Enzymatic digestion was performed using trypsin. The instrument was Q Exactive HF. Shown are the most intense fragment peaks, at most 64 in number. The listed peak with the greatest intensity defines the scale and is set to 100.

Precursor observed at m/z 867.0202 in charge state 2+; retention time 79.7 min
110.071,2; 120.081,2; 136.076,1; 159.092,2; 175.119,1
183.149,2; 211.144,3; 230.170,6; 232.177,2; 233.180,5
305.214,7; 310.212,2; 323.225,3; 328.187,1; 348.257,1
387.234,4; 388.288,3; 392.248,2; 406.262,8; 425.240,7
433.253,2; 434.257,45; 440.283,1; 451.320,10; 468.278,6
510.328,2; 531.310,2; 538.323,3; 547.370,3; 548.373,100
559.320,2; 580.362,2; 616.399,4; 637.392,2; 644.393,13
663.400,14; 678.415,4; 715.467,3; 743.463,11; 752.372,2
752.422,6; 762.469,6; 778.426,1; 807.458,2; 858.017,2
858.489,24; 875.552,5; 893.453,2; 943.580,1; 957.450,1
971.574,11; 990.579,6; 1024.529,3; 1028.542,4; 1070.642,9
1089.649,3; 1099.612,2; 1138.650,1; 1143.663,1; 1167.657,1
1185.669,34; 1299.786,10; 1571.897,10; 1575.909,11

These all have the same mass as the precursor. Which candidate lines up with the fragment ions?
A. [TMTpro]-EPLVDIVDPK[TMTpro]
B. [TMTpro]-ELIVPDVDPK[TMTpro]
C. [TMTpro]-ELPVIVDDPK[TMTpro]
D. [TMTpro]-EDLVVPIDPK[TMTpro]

Answer: A
The b and y ion matches total 16 for A, 9 for B, 12 for C and 7 for D.

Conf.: 0.99
What each peak is: 183.149 [int PL-CO], 211.144 [int PL], 305.214 [whole tag], 310.212 [int PLV], 328.187 [int LVD], 406.262 [a1], 425.240 [int PLVD], 434.257 [b1], 451.320 [y1], 531.310 [b2], 538.323 [int PLVDI], 548.373 [y2], 616.399 [a3], 637.392 [int PLVDIV], 644.393 [b3], 663.400 [y3], 715.467 [a4], 743.463 [b4], 762.469 [y4], 858.017 [precursor-H2O^2], 858.489 [b5], 875.552 [y5], 943.580 [a6], 971.574 [b6], 990.579 [y6], 1070.642 [b7], 1089.649 [y7], 1167.657 [b8-H2O], 1185.669 [b8], 1299.786 [y9]